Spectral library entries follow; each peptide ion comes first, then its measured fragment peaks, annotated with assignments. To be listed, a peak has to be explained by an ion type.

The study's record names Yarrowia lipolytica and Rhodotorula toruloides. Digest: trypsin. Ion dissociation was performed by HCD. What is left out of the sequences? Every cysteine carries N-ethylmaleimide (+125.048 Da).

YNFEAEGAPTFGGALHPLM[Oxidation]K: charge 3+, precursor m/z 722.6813
	MZ=120.080, rel_int=20, label=F immonium
	MZ=129.102, rel_int=5, label=y1-H2O
	MZ=136.075, rel_int=62, label=Y immonium
	MZ=147.112, rel_int=6, label=y1
	MZ=171.112, rel_int=6, label=PT-CO internal
	MZ=199.107, rel_int=6, label=PT internal
	MZ=201.087, rel_int=5, label=EA internal
	MZ=249.123, rel_int=7, label=TF internal
	MZ=250.117, rel_int=8, label=a2
	MZ=258.108, rel_int=12, label=AEG internal
	MZ=261.086, rel_int=14, label=b2-NH3
	MZ=262.118, rel_int=5, label=NF internal
	MZ=277.117, rel_int=14, label=FE internal
	MZ=278.113, rel_int=68, label=b2
	MZ=294.147, rel_int=7, label=y2
	MZ=329.146, rel_int=6, label=AEGA internal
	MZ=348.155, rel_int=7, label=FEA internal
	MZ=425.181, rel_int=15, label=b3
	MZ=440.287, rel_int=8, label=y4-CH4SO
	MZ=504.285, rel_int=40, label=y4
	MZ=537.198, rel_int=7, label=b4-NH3
	MZ=543.791, rel_int=10, label=y10^2
	MZ=554.227, rel_int=6, label=b4
	MZ=610.842, rel_int=18, label=y12-CH4SO^2
	MZ=633.835, rel_int=6, label=y12-H2O^2
	MZ=641.345, rel_int=10, label=y5
	MZ=642.842, rel_int=100, label=y12^2
	MZ=678.356, rel_int=15, label=y13^2
	MZ=706.871, rel_int=43, label=y14^2
	MZ=762.386, rel_int=14, label=y15-H2O^2
	MZ=771.392, rel_int=27, label=y15^2
	MZ=774.909, rel_int=7, label=y16-CH4SO^2
	MZ=806.910, rel_int=53, label=y16^2
	MZ=862.426, rel_int=11, label=y17-H2O^2
	MZ=871.431, rel_int=26, label=y17^2
	MZ=875.503, rel_int=8, label=y9-CH4SO
	MZ=882.478, rel_int=8, label=y8
	MZ=912.969, rel_int=8, label=y18-CH4SO^2
	MZ=939.507, rel_int=37, label=y9
	MZ=944.966, rel_int=39, label=y18^2
	MZ=1001.996, rel_int=5, label=y19^2
	MZ=1086.576, rel_int=18, label=y10
	MZ=1187.621, rel_int=11, label=y11
	MZ=1220.676, rel_int=17, label=y12-CH4SO
	MZ=1266.660, rel_int=6, label=y12-H2O
	MZ=1284.676, rel_int=65, label=y12
	MZ=1412.736, rel_int=5, label=y14
Confidence: 99%

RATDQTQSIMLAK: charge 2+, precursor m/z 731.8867
	MZ=129.102, rel_int=21, label=y1-H2O
	MZ=130.086, rel_int=13, label=y1-NH3
	MZ=147.112, rel_int=37, label=y1
	MZ=218.149, rel_int=53, label=y2
	MZ=331.232, rel_int=24, label=y3
	MZ=435.706, rel_int=44, label=b8-H2O^2
	MZ=444.221, rel_int=39, label=b4
	MZ=444.711, rel_int=16, label=b8^2
	MZ=462.272, rel_int=25, label=y4
	MZ=492.251, rel_int=47, label=b9-H2O^2
	MZ=501.257, rel_int=15, label=b9^2
	MZ=566.775, rel_int=12, label=b10^2
	MZ=618.320, rel_int=36, label=y11^2
	MZ=722.883, rel_int=10, label=prec-H2O^2
	MZ=773.412, rel_int=18, label=y7-NH3
	MZ=801.380, rel_int=13, label=b7
	MZ=870.421, rel_int=27, label=b8-H2O
	MZ=888.414, rel_int=31, label=b8
	MZ=973.499, rel_int=24, label=a9
	MZ=1001.502, rel_int=69, label=b9
	MZ=1019.548, rel_int=12, label=y9
	MZ=1132.543, rel_int=100, label=b10
	MZ=1217.626, rel_int=28, label=y11-H2O
	MZ=1245.626, rel_int=53, label=b11
	MZ=1288.670, rel_int=25, label=y12-H2O
	MZ=1316.666, rel_int=61, label=b12
Confidence: 99%

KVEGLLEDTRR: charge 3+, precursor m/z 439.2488
	MZ=158.092, rel_int=3, label=y1-NH3
	MZ=175.118, rel_int=14, label=y1
	MZ=187.071, rel_int=3, label=EG internal
	MZ=201.123, rel_int=2, label=VE-CO internal
	MZ=211.143, rel_int=3, label=b2-NH3
	MZ=216.637, rel_int=36, label=y3^2
	MZ=229.118, rel_int=3, label=VE internal
	MZ=274.150, rel_int=4, label=y4^2
	MZ=286.139, rel_int=3, label=VEG internal
	MZ=300.154, rel_int=4, label=EGL internal
	MZ=338.673, rel_int=2, label=y5^2
	MZ=340.186, rel_int=11, label=b3-NH3
	MZ=395.212, rel_int=2, label=y6^2
	MZ=415.243, rel_int=2, label=y3-NH3
	MZ=432.268, rel_int=5, label=y3
	MZ=433.573, rel_int=44, label=prec-NH3^3
	MZ=451.756, rel_int=3, label=y7^2
	MZ=480.266, rel_int=30, label=y8^2
	MZ=527.317, rel_int=2, label=b5
	MZ=530.268, rel_int=3, label=y4-NH3
	MZ=535.783, rel_int=16, label=y9-H2O^2
	MZ=544.788, rel_int=86, label=y9^2
	MZ=547.294, rel_int=2, label=y4
	MZ=594.322, rel_int=100, label=y10^2
	MZ=640.399, rel_int=2, label=b6
	MZ=659.310, rel_int=4, label=y5-NH3
	MZ=772.386, rel_int=3, label=y6-NH3
	MZ=884.477, rel_int=5, label=b8
	MZ=942.493, rel_int=2, label=y8-NH3
Confidence: 99%